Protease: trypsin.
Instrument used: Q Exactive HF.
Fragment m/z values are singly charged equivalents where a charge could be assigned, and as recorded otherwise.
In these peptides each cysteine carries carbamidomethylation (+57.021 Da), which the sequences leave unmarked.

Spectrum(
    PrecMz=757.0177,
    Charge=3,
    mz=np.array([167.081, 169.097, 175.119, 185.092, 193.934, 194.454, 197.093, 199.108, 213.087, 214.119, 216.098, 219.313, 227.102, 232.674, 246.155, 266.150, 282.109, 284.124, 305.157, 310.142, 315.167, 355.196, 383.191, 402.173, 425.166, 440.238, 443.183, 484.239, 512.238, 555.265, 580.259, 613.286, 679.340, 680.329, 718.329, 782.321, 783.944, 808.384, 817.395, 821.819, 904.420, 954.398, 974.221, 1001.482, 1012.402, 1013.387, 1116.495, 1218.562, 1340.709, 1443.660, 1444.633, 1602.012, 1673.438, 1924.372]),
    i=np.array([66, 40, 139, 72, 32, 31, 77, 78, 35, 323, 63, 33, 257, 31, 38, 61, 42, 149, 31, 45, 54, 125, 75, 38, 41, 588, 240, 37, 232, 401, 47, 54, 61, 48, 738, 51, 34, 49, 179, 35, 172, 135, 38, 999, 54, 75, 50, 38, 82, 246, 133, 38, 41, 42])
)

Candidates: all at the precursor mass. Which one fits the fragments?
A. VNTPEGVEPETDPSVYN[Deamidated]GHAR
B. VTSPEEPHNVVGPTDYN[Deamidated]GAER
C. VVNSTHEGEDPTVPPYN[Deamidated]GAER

A - VNTPEGVEPETDPSVYN[Deamidated]GHAR.

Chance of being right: 99%
Fragment annotation: y9 at 1001.482, y6 at 718.329, y4 at 440.238, y5 at 555.265, b2 at 214.119, int. PE at 227.102, y13 at 1443.660, int. PEGVE at 512.238, y7 at 817.395, y8 at 904.420, int. PEG at 284.124, y1 at 175.119, int. TP at 199.108, b2-NH3 at 197.093, int. PEGV at 383.191, int. PS at 185.092, int. PS-H2O at 167.081, int. NT at 216.098, b7-H2O at 679.340, b3 at 315.167, b8-H2O at 808.384, b7-NH3 at 680.329, y2 at 246.155, int. DP at 213.087